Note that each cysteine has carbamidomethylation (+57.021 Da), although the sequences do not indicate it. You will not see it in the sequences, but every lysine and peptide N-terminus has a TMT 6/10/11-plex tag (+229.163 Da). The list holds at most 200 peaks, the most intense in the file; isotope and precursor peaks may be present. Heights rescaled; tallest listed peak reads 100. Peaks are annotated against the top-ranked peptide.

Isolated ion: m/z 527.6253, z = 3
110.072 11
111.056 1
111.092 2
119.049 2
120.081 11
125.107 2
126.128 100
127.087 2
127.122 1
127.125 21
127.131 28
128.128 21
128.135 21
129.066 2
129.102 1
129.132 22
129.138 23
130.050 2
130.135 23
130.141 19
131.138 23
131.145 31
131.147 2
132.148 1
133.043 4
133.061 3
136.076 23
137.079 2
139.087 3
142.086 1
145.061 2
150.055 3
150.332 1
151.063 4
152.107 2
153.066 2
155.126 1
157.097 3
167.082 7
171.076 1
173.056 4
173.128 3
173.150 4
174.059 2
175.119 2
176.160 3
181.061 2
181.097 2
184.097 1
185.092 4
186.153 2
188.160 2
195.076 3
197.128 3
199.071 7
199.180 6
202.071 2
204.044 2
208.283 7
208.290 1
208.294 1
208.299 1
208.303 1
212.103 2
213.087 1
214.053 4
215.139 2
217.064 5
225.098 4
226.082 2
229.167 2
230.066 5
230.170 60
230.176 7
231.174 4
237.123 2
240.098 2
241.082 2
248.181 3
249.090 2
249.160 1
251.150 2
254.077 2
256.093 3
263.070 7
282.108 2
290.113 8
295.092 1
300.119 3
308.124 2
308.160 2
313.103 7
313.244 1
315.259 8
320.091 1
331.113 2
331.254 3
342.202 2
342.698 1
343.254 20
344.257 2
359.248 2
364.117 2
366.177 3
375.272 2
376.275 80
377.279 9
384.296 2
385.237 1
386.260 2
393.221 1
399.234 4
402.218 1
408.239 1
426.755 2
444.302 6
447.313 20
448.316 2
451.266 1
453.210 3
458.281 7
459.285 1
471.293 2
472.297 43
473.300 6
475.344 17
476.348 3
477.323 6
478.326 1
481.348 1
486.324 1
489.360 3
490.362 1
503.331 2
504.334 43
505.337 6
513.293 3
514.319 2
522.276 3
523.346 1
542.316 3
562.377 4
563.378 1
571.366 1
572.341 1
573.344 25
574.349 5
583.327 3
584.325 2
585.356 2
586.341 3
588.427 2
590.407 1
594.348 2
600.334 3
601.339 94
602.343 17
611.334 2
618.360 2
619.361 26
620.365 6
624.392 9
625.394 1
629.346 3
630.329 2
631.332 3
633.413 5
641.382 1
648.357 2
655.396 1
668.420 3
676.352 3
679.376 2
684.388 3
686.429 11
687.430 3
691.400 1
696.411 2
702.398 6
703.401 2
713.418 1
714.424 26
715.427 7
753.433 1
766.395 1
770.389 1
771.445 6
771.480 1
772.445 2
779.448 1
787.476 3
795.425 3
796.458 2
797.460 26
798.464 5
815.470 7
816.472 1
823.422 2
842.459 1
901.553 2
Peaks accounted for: 376.275 y1, 447.313 y2, 504.334 y3, 619.361 y4, 766.395 y5, 343.254 b1, 472.297 b2, 601.339 b3, 714.424 b4, 815.470 b5, 359.248 y1-NH3, 486.324 y3-H2O, 702.398 y5-CH4SO, 583.327 b3-H2O, 696.411 b4-H2O, 797.460 b5-H2O, 315.259 a1, 444.302 a2, 573.344 a3, 686.429 a4, 787.476 a5, 129.066 int(GA), 145.061 int(DG-CO), 173.056 int(DG), 197.128 int(LT-H2O), 215.139 int(LT), 249.090 int(TM[Oxidation]), 263.070 int(M[Oxidation]D), 320.091 int(M[Oxidation]DG), 364.117 int(TM[Oxidation]D), 230.170 cleaved tag, 126.128 reporter ion, 127.122 reporter ion, 127.125 reporter ion, 127.131 reporter ion, 128.128 reporter ion, 128.135 reporter ion, 129.132 reporter ion, 129.138 reporter ion, 130.135 reporter ion, 130.141 reporter ion, 131.138 reporter ion, 131.145 reporter ion, 131.147 reporter ion, 132.148 reporter ion M+1, 231.174 cleaved tag M+1, 344.257 b1 M+1, 377.279 y1 M+1, 448.316 y2 M+1, 473.300 b2 M+1, 505.337 y3 M+1, 574.349 a3 M+1, 584.325 b3-H2O M+1, 602.343 b3 M+1, 620.365 y4 M+1, 687.430 a4 M+1, 703.401 y5-CH4SO M+1, 715.427 b4 M+1, 798.464 b5-H2O M+1, 816.472 b5 M+1
Peptide matches:
#1 LEELTM[Oxidation]DGAK (0.99)
Elemental formula: C62[13C]8H119N13[15N]2O23S | Calculated mass: 1579.8533 Da | Bond coverage: 9 of 9 | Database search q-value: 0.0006 | Protein: Nucleolar protein 56 (NOP56, O00567) | Taxon: Homo sapiens | Observed mass: 1579.854 Da | Residues whose order the peaks leave open: none

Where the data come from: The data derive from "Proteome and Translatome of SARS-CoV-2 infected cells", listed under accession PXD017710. In terms of species, the sample is from Homo sapiens. The sample: run type: fraction series; material: cells; fraction: 3. Protein cleavage by trypsin. Run on Q Exactive HF, fragmented with HCD.